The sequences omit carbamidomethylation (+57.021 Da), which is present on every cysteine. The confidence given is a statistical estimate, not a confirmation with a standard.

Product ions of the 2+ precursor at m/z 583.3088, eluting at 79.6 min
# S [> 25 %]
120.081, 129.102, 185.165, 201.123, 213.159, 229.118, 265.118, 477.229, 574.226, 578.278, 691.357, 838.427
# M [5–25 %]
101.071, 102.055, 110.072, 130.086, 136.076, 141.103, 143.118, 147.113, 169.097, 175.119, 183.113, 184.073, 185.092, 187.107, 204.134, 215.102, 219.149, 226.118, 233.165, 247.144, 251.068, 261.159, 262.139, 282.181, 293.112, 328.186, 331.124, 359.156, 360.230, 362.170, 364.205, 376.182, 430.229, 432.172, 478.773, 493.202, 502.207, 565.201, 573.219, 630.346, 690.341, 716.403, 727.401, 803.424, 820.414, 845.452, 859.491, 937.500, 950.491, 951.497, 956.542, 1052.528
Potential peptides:
* IDVFLTTNDK (prob. 99%)
Elemental formula: C52H84N12O18
Calculated monoisotopic mass: 1164.6027 Da
Mass error: +0.3 ppm
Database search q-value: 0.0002
Residues whose order the peaks leave open: none
Fragment matches: 120.081 [imm F], 129.102 [y1-H2O], 130.086 [y1-NH3], 147.113 [y1], 187.107 [int(DV-CO)], 201.123 [a2], 215.102 [int(DV)], 219.149 [int(VF-CO)], 229.118 [b2], 233.165 [int(FL-CO)], 247.144 [int(VF)], 261.159 [int(FL)], 262.139 [y2], 328.186 [b3], 331.124 [int(TND)], 359.156 [y3-NH3], 362.170 [int(DVF)], 376.182 [y3], 430.229 [int(LTTN)], 432.172 [int(TTND)], 477.229 [y4], 578.278 [y5], 691.357 [y6], 820.414 [y7-H2O], 838.427 [y7], 937.500 [y8], 1052.528 [y9]
Probably co-isolated: LVFLGDQSVGK (2+), giving 204.134 [y2], 213.159 [b2], 360.230 [b3], 690.341 [y7], 803.424 [y8], 950.491 [y9]

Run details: Species of origin: Chlorella vulgaris. Sample details: material: whole cells; treatment: spark discharge; extract: pellet; time: directly processed. Proteins were digested with trypsin. The mass spectrometer used was Q Exactive, with HCD as the fragmentation method.